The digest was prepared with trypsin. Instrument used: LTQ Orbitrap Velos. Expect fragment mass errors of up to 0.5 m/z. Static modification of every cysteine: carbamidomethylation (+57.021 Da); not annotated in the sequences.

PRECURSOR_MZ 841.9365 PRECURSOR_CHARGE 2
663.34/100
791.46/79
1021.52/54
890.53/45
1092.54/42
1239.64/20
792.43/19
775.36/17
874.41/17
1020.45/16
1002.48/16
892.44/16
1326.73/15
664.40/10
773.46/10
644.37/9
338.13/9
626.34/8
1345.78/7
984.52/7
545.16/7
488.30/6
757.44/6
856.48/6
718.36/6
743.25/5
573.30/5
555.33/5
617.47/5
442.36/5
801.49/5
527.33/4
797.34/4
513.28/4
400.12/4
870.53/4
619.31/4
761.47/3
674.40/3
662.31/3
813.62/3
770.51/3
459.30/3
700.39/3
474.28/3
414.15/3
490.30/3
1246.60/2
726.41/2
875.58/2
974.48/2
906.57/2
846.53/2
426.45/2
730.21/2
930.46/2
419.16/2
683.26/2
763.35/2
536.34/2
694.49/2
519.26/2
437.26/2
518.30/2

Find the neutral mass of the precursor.
1681.858 Da, calculated as (m/z − 1.00728) × 2.

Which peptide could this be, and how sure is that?
VGSLSFAMVQPEVYR
Posterior probability: 99%

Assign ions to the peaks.
- 338.13: y2
- 419.16: y3-H2O
- 437.26: y3
- 573.30: b6-H2O
- 644.37: b7-H2O
- 662.31: b7
- 663.34: y5
- 664.40: y5 isotope
- 773.46: y6-H2O
- 775.36: b8-H2O
- 791.46: y6
- 792.43: y6 isotope
- 874.41: b9-H2O
- 875.58: b9-H2O isotope
- 890.53: y7
- 892.44: b9
- 1002.48: b10-H2O
- 1020.45: b10
- 1021.52: y8
- 1092.54: y9
- 1239.64: y10
- 1246.60: b12
- 1326.73: y11
- 1345.78: b13

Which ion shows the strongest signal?
m/z 663.34: y5, the last 5 residues (PEVYR), charge 1+.

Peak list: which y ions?
y2, y3, y5, y6, y7, y8, y9, y10 and y11.

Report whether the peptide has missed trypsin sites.
None.

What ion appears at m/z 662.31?
m/z 662.31: b7, the first 7 residues (VGSLSFA), charge 1+.